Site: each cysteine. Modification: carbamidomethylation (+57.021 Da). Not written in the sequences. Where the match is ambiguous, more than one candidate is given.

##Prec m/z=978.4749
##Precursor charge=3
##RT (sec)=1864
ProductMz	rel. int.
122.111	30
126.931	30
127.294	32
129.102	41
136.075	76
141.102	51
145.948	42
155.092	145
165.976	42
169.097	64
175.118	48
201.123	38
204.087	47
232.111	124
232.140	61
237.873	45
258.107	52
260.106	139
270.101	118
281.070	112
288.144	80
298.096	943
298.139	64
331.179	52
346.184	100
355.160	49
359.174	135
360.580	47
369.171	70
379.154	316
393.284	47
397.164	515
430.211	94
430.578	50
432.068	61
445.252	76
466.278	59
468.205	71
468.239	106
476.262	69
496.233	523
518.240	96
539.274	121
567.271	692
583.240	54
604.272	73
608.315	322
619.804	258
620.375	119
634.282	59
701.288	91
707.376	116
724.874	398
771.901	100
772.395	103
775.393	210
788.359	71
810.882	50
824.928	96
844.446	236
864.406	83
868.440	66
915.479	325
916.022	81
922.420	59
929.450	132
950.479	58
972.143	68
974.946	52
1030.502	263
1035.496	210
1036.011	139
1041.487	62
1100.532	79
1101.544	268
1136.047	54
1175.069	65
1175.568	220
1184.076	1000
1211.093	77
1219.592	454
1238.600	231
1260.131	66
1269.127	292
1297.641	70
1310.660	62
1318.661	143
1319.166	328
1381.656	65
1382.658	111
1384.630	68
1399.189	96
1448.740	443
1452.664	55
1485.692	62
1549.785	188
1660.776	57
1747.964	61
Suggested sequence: HCVVAPAEGGGYSVTPLHADAHVYVNGR, 99%
Modified residues: only the fixed ones; Monoisotopic mass: 2932.4039 Da; Precursor mass error: -0.3 ppm; Matched intensity: 77%; Cleavages seen: 21 of 27; Residues the ladder does not order: H1-C2, P6-E8, P16-L17
Identified fragments:
- y1 +R, 175.118
- y2 +G, 232.140
- y3 +N, 346.184
- y4 +V, 445.252
- y5 +Y, 608.315
- y6 +V, 707.376
- y7 +H, 844.446
- y8 +A, 915.479
- y9 +D, 1030.502
- y10 +A, 1101.544
- y11 +H, 1238.600
- y11(2+), 619.804
- y13 +PL, 1448.740
- y13(2+), 724.874
- y14 +T, 1549.785
- y14(2+), 775.393
- y15(2+) +V, 824.928
- y16(2+) +S, 868.440
- y23(2+), 1184.076
- y24(2+) +A, 1219.592
- y25(2+) +V, 1269.127
- y26(2+) +V, 1318.661
- b2 +HC, 298.096
- b3 +V, 397.164
- b4 +V, 496.233
- b5 +A, 567.271
- b8 +PAE, 864.406
- b11(2+) +GGG, 518.240
- b14 +YSV, 1384.630
- b15 +T, 1485.692
- y23-18(2+), 1175.069
- y23-17(2+), 1175.568
- y24-17(2+), 1211.093
- y25-18(2+), 1260.131
- b3-18, 379.154
- b7-18(2+), 359.174
- b13-18(2+), 634.282
- a2, 270.101
- a3, 369.171
- a4, 468.239
- a5, 539.274
- internal AP-28, 141.102
- internal AP, 169.097
- internal VT, 201.123
- internal CV-28, 232.111
- internal AEG, 258.107
- internal CV, 260.106
- internal PAE, 298.139
- internal PAEG, 355.160
- internal CVVA, 430.211
- imm. Y, 136.075
- y26(2+)+i, 1319.166

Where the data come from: Enzyme: trypsin. Data acquired on Orbitrap Fusion.